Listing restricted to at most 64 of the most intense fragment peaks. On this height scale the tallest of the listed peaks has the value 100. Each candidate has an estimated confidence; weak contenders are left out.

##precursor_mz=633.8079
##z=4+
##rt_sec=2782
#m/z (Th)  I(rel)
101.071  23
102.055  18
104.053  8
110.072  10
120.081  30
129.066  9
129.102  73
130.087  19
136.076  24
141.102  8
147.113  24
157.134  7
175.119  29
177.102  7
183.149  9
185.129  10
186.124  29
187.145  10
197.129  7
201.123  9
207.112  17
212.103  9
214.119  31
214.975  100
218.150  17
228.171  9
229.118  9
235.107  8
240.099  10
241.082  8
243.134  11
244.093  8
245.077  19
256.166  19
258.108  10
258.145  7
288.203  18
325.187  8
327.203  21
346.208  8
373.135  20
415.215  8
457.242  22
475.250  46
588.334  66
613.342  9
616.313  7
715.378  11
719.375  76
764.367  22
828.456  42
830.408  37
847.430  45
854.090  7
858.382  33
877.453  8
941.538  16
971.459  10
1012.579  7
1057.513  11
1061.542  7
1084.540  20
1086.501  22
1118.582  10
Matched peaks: y6 at 719.38, y1-H2O at 129.10, y5 at 588.33, y4 at 475.25, y7 at 847.43, y7-NH3 at 830.41, b7 at 858.38, y1 at 147.11, immonium Q at 101.07, b9 at 1086.50, y4-H2O at 457.24, DQE internal at 373.14, y1-NH3 at 130.09, immonium E at 102.06, y2 at 218.15, b8 at 971.46, y10 at 1118.58, b2 at 228.17, y2-NH3 at 201.12, b3-H2O at 325.19, immonium M at 104.05, y7-H2O^2 at 415.22, y3 at 346.21
Suggested sequence: VKDQEEELDEQAGTIQMLEQAK
Match confidence: secure, 99%
Modifications: none | Calculated mass: 2531.2061 Da | Measured neutral mass: 2531.202 Da

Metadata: The proteins had been digested by trypsin. Which fragmentation method? HCD.